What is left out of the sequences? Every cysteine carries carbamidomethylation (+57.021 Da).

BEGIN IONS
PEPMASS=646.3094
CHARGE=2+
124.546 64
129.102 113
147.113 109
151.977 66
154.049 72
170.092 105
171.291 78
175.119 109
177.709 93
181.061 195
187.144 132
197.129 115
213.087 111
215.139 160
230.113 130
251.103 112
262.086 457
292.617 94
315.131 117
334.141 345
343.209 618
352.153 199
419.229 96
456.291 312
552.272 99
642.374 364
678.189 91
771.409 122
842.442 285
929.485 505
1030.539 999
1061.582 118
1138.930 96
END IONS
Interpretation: NM(ox)TSAEWLPAR - 99%
Modifications: oxidation on M2; Formula: C55H86N16O18S; Precursor error: +1.2 ppm; Cleavages seen: 8 of 10; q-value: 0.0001; Protein: Midasin (LOC113494871, A0A7E5VLK3); Taxon: Trichoplusia ni; Precursor neutral mass: 1290.604 Da; Stretches of unproven order: N1-M2, P9-A10
Matched peaks:
175.119 y1
262.086 b2
343.209 y3
456.291 y4
642.374 y5
771.409 y6
842.442 y7
929.485 y8
1030.539 y9

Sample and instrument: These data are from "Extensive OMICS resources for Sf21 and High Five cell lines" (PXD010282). Species in the dataset: Spodoptera frugiperda and Trichoplusia ni. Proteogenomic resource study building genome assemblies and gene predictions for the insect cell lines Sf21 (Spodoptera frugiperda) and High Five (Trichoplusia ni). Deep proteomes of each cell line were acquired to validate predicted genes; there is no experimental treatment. Conditions of this sample: strain: High Five; material: cells; extract: tryptic peptides, high pH reversed-phase prefractionated; method: MaxQuant Andromeda peak list, HCD FTMS. The protease here was trypsin. Note that fragments of known charge are reported as if singly charged.